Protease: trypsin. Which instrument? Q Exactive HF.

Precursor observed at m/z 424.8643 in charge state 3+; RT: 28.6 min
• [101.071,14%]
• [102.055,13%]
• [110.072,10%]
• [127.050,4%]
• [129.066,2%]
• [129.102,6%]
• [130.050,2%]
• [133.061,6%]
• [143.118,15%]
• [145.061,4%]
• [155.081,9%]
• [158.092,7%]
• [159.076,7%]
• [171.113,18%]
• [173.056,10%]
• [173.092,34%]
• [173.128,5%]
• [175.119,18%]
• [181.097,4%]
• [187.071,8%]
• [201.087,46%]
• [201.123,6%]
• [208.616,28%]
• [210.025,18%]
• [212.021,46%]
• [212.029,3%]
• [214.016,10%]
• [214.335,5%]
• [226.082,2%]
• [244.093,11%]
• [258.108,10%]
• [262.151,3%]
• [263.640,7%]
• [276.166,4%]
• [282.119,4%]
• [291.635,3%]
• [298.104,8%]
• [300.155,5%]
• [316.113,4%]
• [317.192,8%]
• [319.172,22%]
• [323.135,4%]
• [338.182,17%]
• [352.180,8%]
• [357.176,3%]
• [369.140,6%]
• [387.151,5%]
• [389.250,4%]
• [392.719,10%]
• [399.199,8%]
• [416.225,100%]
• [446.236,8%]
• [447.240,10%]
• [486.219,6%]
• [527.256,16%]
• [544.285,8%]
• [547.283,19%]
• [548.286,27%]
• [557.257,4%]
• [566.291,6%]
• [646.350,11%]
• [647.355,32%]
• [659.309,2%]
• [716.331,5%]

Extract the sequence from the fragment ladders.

The precursor ion (m/z 424.8643, charge 3+) has a neutral mass of 1271.571 Da.

y ladder, read from the C-terminal end, beginning with water plus a proton (19.018):
y1 175.119: +156.101 = R
y2 262.151: +87.032 = S
y3 319.172: +57.021 = G
y4 416.225: +97.053 = P
y5 544.285: +128.060 = Q
y6 659.309: +115.024 = D
y7 716.331: +57.022 = G
Difference between MH+ and the last y ion: 556.25 = a stretch of undetermined residues

b series | from N-terminus | start H+ (1.007):
b2 171.113: +170.106 = a gap, perhaps A + V, or G + L/I
b3 300.155: +129.042 = E
b4 357.176: +57.021 = G
b5 486.219: +129.043 = E
b6 557.257: +71.038 = A

What the steps support is (170.106 Da)EGEAGDQPGSR; they leave the rest open.

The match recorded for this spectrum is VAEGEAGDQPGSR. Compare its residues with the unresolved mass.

VA weighs 170.106, for the gap of 170.106.
Its calculated mass is 1271.574 Da, and the precursor gives 1271.571.

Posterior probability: 99%
Identified fragments: [(101.071, "immonium Q"), (102.055, "immonium E"), (143.118, "a2"), (158.092, "y1-NH3"), (171.113, "b2"), (175.119, "y1"), (208.616, "y4^2"), (244.093, "AGD internal"), (258.108, "AEG internal"), (262.151, "y2"), (263.640, "y5-H2O^2"), (298.104, "EGE-H2O internal"), (300.155, "b3"), (316.113, "EGE internal"), (319.172, "y3"), (357.176, "b4"), (387.151, "AEGE internal"), (399.199, "y4-NH3"), (416.225, "y4"), (486.219, "b5"), (527.256, "y5-NH3"), (544.285, "y5"), (557.257, "b6"), (659.309, "y6"), (716.331, "y7")]
Apparently also in the isolation window: AEVTEAAR (2+, m/z 423.72): b2 201.087, y3 317.192, y4 446.236, y5 547.283, y6 646.350